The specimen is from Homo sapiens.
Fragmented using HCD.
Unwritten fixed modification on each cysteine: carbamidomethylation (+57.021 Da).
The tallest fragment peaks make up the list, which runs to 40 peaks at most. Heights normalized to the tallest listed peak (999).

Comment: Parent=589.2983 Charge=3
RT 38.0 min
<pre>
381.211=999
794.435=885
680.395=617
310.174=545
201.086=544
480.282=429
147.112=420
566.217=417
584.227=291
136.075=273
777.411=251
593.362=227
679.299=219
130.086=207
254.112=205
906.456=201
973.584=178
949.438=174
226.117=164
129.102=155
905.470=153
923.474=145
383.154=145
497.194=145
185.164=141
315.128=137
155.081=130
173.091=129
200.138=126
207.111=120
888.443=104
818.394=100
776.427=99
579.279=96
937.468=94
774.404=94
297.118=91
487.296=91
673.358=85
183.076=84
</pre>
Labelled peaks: 147.112: y1 +K; 310.174: y2 +Y; 381.211: y3 +A; 480.282: y4 +V; 593.362: y5 +L; 680.395: y6 +S; 794.435: y7 +N; 923.474: y8 +E; 129.102: y1-H2O; 130.086: y1-NH3; 776.427: y7-H2O; 777.411: y7-NH3; 905.470: y8-H2O; 906.456: y8-NH3; 173.091: int EA-CO; 183.076: int EA-H2O; 201.086: int EA; 297.118: int AEN-H2O; 315.128: int AEN; 136.075: immonium Y
Top candidate: GNDRKEAAENSLVAYK isolated at M+1 - fairly high, 90%
Monoisotopic mass: 1763.8802 Da | Share of listed intensity explained: 68% | Protein: 14-3-3 protein epsilon (YWHAE, P62258) | Residues: 138-153 | Species: Homo sapiens | Observed mass: 1764.873 Da (M+1 peak) | Order taken from the database: G1-A8